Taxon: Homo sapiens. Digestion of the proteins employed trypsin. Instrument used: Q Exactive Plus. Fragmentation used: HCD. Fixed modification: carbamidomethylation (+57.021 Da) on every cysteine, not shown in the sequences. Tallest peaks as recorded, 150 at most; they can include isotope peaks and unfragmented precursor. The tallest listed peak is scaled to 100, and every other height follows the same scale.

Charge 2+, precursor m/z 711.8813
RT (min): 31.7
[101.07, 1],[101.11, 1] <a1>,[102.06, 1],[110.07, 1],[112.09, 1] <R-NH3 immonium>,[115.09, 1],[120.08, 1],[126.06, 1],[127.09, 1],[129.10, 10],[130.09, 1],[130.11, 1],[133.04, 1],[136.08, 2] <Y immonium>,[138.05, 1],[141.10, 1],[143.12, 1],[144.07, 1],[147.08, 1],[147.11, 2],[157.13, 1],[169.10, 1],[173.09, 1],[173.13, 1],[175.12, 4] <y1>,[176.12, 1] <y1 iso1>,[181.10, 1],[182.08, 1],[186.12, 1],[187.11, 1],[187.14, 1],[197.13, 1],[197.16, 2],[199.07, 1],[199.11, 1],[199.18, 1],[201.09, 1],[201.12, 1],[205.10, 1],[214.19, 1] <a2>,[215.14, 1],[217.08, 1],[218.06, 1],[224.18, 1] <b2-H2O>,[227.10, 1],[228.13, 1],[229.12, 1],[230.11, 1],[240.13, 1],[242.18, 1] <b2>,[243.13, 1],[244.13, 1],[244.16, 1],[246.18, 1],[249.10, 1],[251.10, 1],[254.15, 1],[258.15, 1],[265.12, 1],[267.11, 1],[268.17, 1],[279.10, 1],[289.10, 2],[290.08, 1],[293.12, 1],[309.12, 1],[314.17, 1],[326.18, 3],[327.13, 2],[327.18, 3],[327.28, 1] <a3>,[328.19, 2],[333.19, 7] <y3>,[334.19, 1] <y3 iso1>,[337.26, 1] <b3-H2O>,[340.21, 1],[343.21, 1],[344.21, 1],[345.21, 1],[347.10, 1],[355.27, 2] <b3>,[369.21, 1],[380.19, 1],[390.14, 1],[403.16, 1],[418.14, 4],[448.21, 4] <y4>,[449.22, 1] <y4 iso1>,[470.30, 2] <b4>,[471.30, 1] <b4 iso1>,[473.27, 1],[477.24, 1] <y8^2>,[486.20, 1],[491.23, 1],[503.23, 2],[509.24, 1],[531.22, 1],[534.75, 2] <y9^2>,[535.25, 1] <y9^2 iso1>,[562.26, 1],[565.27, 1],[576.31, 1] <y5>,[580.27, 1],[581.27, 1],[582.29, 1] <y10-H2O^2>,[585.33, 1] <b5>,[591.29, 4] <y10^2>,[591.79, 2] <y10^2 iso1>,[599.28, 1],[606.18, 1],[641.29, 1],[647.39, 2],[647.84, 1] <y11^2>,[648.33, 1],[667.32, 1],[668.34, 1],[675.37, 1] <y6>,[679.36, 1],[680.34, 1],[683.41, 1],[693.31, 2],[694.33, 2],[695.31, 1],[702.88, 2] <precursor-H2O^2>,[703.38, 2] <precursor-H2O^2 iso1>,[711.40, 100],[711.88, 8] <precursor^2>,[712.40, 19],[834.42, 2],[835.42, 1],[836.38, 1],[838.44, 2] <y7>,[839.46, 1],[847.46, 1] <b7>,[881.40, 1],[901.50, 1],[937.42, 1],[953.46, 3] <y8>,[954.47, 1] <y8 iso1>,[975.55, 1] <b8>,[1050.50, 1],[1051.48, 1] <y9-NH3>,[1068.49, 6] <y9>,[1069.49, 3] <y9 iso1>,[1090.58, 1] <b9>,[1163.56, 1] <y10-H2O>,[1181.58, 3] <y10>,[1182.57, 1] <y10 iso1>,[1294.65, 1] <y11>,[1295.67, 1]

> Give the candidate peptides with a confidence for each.
KLIN[Deamidated]DYVKN[Deamidated]GTR
Match confidence: 99%

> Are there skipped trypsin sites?
After K1 and K8; 2 in total.

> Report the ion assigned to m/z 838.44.
The signal at m/z 838.44 is annotated y7: the last 7 residues (YVKNGTR), charge 1+.